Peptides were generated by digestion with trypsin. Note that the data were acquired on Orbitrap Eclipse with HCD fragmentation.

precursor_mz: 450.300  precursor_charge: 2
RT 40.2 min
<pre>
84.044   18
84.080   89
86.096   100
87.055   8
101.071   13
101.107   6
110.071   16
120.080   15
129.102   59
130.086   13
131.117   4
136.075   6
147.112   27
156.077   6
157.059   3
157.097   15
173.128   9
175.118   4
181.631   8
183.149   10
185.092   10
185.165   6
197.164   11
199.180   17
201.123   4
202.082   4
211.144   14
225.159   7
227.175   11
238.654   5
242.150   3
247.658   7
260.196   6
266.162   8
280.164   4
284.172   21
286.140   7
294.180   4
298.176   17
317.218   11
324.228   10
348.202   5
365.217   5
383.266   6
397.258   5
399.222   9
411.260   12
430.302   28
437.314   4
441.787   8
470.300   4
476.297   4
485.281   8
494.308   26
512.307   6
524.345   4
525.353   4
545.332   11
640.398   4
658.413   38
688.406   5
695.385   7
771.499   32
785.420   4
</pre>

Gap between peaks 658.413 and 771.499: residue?
Observed 113.086, residue mass 113.084, matched to leucine or isoleucine (L/I).

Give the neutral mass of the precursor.
Mass (neutral) 898.585 Da, computed as (m/z − 1.00728) × 2.

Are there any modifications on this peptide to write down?
No.

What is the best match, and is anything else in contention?
1. KLIDLGLK: 99%

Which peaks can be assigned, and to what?
K-17 immonium 84.080
L/I immonium 86.096
a1 101.107
y1-18 129.102
y1-17 130.086
y1 147.112
b2-17 225.159
y2 260.196
int DLG 286.140
y3 317.218
int IDLG 399.222
y4 430.302
prec-17(2+) 441.787
b4 470.300
y5 545.332
b6 640.398
y6 658.413
y7 771.499
Probable co-eluting peptide: SPLLLQSNPIHK, charge 3, m/z 449.60; its peaks: b2 185.092, y2 284.172, b3 298.176, y3 397.258, b4 411.260, y4 494.308, b5 524.345, y6 695.385